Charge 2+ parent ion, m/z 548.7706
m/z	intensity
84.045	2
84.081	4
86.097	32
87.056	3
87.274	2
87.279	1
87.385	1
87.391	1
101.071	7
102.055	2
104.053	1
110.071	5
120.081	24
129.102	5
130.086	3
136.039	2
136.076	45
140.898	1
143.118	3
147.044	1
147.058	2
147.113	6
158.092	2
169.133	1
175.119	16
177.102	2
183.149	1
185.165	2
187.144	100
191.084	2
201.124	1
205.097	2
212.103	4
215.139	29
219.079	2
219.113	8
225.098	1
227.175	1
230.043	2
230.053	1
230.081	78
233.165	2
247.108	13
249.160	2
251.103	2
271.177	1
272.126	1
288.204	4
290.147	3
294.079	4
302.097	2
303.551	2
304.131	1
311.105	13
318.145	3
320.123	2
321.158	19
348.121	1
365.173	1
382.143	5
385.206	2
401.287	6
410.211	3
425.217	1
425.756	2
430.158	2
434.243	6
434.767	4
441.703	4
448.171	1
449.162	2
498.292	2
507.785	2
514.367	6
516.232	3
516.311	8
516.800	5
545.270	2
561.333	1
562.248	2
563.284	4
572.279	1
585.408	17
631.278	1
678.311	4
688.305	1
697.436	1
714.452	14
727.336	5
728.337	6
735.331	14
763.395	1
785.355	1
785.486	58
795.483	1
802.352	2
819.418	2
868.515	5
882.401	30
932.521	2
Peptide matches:
1. TLFGDELC(pam)K | 0.99
PTMs: propionamide on C8 | Monoisotopic mass: 1095.5270 Da | Precursor error: -0.4 ppm | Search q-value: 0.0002 | Precursor neutral mass: 1095.527 Da
Matched peaks:
  147.113 y1
  321.158 y2
  434.243 y3
  563.284 y4
  678.311 y5
  735.331 y6
  882.401 y7
  441.703 y7++
  215.139 b2
  129.102 y1-H2O
  130.086 y1-NH3
  304.131 y2-NH3
  545.270 y4-H2O
  187.144 a2
  302.097 int(GDE)
  320.123 int(FGD)
  449.162 int(FGDE)
  84.045 E-H2O immonium
  84.081 K-NH3 immonium
  86.097 L/I immonium
  102.055 E immonium
  120.081 F immonium

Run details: organism=Bos taurus. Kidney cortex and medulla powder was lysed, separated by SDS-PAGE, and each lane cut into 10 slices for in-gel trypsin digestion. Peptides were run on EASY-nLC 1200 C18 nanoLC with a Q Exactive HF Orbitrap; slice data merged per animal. Conditions of this sample: strain: German Holstein; material: kidney cortex and medulla; medium: total mixed ration, 15% crude protein. For digestion, trypsin was used. The instrument used was Q Exactive HF.